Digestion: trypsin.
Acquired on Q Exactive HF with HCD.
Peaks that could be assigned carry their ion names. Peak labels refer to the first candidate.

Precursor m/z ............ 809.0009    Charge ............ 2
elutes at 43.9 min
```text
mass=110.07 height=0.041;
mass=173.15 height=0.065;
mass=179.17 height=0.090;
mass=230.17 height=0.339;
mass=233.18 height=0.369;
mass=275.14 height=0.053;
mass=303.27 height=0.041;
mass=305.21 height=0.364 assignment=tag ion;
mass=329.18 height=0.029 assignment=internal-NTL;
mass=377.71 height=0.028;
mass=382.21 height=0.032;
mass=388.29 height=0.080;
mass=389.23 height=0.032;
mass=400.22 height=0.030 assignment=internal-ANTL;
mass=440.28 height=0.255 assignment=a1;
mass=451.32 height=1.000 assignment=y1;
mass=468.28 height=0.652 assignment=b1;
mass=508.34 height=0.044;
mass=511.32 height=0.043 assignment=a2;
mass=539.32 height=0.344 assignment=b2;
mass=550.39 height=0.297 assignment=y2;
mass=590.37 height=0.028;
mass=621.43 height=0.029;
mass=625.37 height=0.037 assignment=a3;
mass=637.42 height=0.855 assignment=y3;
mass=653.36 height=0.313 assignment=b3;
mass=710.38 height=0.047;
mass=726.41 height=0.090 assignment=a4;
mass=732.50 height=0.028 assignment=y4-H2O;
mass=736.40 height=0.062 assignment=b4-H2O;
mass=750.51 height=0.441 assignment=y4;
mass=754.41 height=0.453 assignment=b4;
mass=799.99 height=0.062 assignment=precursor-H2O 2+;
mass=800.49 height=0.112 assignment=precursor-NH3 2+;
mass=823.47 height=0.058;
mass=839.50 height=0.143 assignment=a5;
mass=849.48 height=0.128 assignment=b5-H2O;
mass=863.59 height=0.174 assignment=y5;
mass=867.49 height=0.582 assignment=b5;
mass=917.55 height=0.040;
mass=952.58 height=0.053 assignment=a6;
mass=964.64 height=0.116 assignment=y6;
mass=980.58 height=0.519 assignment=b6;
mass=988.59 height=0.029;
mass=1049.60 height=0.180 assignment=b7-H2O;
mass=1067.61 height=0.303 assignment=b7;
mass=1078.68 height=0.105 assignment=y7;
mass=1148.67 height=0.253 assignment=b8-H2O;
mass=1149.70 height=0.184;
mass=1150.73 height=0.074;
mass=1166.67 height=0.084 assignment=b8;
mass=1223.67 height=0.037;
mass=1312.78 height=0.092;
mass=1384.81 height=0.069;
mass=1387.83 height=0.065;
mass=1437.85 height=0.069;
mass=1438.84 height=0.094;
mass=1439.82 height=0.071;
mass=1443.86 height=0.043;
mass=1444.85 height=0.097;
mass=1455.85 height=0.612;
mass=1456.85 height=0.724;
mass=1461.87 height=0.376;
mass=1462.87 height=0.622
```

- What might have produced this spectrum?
  - [TMTpro]-YANTLLSVK[TMTpro] (prob. 99%)

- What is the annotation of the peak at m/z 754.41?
  The ion b4 gives the peak at m/z 754.41; it corresponds to the first 4 residues (YANT), charge 1+.